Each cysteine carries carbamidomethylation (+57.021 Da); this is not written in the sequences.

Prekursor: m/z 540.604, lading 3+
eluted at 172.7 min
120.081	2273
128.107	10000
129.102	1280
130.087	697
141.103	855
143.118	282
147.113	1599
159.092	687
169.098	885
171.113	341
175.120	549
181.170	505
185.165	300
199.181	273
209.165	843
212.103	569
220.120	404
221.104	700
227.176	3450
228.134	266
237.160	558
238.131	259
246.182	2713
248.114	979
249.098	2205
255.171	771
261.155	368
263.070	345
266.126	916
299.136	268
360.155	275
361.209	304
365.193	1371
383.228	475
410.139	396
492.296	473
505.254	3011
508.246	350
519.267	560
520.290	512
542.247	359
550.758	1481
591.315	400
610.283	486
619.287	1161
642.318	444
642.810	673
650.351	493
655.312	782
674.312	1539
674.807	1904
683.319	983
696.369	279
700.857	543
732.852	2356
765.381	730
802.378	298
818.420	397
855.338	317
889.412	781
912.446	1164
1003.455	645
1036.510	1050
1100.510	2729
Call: (ac)-LVQHPNSYFMDVK
Probability correct: 0.85
Other possibilities: something else (0.15)
Explained intensity: 67% | Bond coverage: 10 of 12 | Source protein: Small ribosomal subunit protein eS27 (rps-27, Q9TXP0)
Assignments:
m/z 128.107: a1
m/z 227.176: a2
m/z 1100.510: y9
m/z 246.182: y2
m/z 732.852: y12++
m/z 120.081: immonium F
m/z 674.807: y11-NH3++
m/z 147.113: y1
m/z 674.312: y11-H2O++
m/z 550.758: y9++
m/z 365.193: internal VQH
m/z 129.102: y1-H2O
m/z 619.287: y10++
m/z 683.319: y11++
m/z 266.126: internal QH
m/z 889.412: y7
m/z 255.171: b2
m/z 130.087: y1-NH3
m/z 1003.455: y8
m/z 212.103: internal PN
m/z 237.160: b2-H2O
m/z 520.290: b4
m/z 610.283: y10-H2O++
m/z 383.228: b3
m/z 492.296: a4
m/z 818.420: b7
m/z 542.247: y9-NH3++
m/z 361.209: y3
m/z 802.378: y6
m/z 299.136: internal PNS
m/z 228.134: internal VQ
m/z 238.131: internal QH-CO

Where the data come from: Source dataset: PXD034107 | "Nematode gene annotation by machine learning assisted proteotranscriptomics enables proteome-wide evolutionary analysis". Organism(s): Caenorhabditis elegans. 75 µg protein per species run on 4-12% Bis-Tris gel, eight slices, in-gel trypsin digestion, C18 StageTip desalting; nanoLC C18 reversed phase, DDA HCD on Q Exactive Plus or Exploris 480, positive mode. Recorded for this sample: fraction: gel slice 7. The digesting enzyme was trypsin. Frag. method: HCD.